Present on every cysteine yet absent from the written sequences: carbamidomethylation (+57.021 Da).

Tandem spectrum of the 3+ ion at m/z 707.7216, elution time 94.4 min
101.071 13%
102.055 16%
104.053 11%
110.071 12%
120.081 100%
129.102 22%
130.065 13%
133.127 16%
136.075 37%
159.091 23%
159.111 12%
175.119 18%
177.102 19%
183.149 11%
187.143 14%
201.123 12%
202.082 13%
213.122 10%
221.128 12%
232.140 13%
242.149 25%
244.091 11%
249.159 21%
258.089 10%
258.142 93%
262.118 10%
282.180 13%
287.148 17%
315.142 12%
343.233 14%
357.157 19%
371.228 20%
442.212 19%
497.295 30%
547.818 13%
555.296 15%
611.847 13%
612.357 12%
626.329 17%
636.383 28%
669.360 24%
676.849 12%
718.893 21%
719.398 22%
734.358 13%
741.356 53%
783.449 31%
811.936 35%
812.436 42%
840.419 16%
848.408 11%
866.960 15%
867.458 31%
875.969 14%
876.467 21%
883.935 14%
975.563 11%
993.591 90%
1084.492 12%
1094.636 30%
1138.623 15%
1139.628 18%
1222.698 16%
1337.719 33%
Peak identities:
101.07,Imm-Q
120.08,Imm-F
136.08,Imm-Y
159.09,Imm-W
175.12,y1
242.15,internal IQ
244.09,internal DGA
258.14,b3
287.15,internal QW-CO
315.14,internal QW
343.23,a4
371.23,b4
497.30,y8 2+
547.82,y9 2+
611.85,y11 2+
636.38,y5
669.36,y12 2+
718.89,y13 2+
719.40,y13 2+ iso1
783.45,y6
811.94,y14 2+
812.44,y14 2+ iso1
866.96,y15-H2O 2+
867.46,y15-NH3 2+
875.97,y15 2+
876.47,y15 2+ iso1
993.59,y8
1094.64,y9
1222.70,y11
1337.72,y12
Top hit: SGLIQWVDGATPLFGLYKR
Confidence: high, 99%
Next best: n/a
Molecular formula: C100H153N25O26 | Calculated monoisotopic mass: 2120.1419 Da | Matched intensity: 63% | Protein: Serine/threonine-protein kinase SMG1 (SMG1, Q96Q15) | Protein positions: 2202-2220 | Measured neutral mass: 2120.143 Da | Residues whose order the peaks leave open: S1-L3, G9-A10, P12-L13, G15-K18

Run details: In terms of species, the sample is from Homo sapiens. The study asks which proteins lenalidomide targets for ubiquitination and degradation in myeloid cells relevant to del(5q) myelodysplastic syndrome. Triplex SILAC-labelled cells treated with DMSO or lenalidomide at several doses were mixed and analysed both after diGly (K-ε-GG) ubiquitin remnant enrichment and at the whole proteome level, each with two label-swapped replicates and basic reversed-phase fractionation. Recorded for this sample: extract: whole proteome; method: triplex SILAC (light/medium/heavy), basic reversed-phase fractionation, Q Exactive; silac mix: light lenalidomide 1 uM, medium lenalidomide 10 uM, heavy DMSO; fraction: 10. Digested with trypsin. Fragmentation type: HCD.